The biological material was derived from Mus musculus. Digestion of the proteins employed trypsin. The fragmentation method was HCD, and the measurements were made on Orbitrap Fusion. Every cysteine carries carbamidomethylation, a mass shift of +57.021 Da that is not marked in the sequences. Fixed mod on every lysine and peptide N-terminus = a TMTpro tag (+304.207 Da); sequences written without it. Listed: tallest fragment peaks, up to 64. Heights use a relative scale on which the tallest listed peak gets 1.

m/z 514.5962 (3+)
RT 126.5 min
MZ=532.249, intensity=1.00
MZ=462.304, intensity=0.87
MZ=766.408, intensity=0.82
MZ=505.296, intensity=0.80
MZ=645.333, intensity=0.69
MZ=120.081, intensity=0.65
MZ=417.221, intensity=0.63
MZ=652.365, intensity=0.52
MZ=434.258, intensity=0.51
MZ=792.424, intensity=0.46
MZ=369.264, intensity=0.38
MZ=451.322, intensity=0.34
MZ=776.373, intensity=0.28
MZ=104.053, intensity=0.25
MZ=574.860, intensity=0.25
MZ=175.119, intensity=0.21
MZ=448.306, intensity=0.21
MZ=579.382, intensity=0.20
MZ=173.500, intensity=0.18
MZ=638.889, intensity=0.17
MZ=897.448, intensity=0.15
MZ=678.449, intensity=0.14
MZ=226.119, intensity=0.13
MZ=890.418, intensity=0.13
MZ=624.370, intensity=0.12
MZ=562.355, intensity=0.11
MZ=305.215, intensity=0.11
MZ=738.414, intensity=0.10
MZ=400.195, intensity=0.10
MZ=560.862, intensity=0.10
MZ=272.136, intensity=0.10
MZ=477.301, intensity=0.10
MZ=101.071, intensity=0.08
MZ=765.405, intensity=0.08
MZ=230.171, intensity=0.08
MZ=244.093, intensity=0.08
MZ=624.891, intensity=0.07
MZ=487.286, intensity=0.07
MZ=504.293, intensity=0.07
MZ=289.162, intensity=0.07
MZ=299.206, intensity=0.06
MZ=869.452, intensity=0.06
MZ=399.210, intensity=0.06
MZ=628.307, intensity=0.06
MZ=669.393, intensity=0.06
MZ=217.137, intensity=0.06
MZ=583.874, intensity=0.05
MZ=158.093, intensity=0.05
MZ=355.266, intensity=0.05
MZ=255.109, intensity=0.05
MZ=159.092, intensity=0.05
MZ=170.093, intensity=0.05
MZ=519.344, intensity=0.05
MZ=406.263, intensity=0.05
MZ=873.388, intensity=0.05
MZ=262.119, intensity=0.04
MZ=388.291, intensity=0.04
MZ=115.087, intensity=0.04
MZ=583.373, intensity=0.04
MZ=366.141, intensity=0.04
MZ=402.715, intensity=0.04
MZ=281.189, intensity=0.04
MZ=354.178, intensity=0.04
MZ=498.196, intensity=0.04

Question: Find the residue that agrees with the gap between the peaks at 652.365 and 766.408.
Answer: Between the peaks lies a gap of 114.043, matching asparagine (N), for which the residue mass is 114.043.

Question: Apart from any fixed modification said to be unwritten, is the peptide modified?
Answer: No modification to report.

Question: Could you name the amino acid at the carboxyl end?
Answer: R = arginine.

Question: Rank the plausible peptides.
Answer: EAFNMIDQNR (confidence 99%)

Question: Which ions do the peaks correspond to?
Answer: 101.071 is Q immonium | 104.053 is M immonium | 120.081 is F immonium | 158.093 is y1-NH3+ | 175.119 is y1+ | 244.093 is int DQ | 262.119 is int FN | 272.136 is y2-NH3+ | 289.162 is y2+ | 305.215 is whole tag | 399.210 is y3-H2O+ | 400.195 is y3-NH3+ | 406.263 is a1+ | 417.221 is y3+ | 434.258 is b1+ | 477.301 is a2+ | 487.286 is b2-H2O+ | 505.296 is b2+ | 532.249 is y4+ | 624.370 is a3+ | 628.307 is y5-NH3+ | 645.333 is y5+ | 652.365 is b3+ | 738.414 is a4+ | 766.408 is b4+ | 776.373 is y6+ | 869.452 is a5+ | 873.388 is y7-NH3+ | 890.418 is y7+ | 897.448 is b5+

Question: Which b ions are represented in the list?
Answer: b1, b2, b3, b4 and b5.

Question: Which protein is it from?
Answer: Myosin regulatory light chain 12B (Myl12b, Q3THE2), residues 36 to 45; it is shared, with other genes numbering 3.